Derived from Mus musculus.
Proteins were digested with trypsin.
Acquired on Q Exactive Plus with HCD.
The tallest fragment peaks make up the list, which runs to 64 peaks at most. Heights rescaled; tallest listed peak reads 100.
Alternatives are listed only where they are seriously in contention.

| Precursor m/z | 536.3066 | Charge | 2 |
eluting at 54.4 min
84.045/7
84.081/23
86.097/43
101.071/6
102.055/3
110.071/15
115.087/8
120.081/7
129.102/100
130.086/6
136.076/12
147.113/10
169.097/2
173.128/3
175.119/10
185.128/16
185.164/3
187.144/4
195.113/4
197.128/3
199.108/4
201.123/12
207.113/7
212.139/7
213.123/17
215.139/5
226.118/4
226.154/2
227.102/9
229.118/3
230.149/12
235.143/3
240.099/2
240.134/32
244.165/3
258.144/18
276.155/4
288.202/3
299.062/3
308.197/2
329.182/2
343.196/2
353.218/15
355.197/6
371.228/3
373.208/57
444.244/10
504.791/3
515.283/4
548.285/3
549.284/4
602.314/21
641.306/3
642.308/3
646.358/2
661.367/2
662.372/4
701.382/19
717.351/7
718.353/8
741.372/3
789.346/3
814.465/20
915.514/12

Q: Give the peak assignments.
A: {"y1 +K": 147.113, "y2 +E": 276.155, "y3 +P": 373.208, "y4 +A": 444.244, "y5 +A": 515.283, "y6 +S": 602.314, "y7 +V": 701.382, "y8 +L": 814.465, "y9 +T": 915.514, "b2 +(cam)-VT": 258.144, "b3 +L": 371.228, "y1-NH3": 130.086, "y3-H2O": 355.197, "b2-H2O": 240.134, "b3-H2O": 353.218, "a1": 129.102, "a2": 230.149, "internal AP": 169.097, "internal TL-CO": 187.144, "internal TL-H2O": 197.128, "internal PE-CO": 199.108, "internal TL": 215.139, "internal PE": 227.102, "internal VSAA": 329.182, "imm E-H2O": 84.045, "imm K-NH3": 84.081, "imm L/I": 86.097, "imm E": 102.055}

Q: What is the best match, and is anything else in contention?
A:
* (cam)-VTLVSAAPEK	probable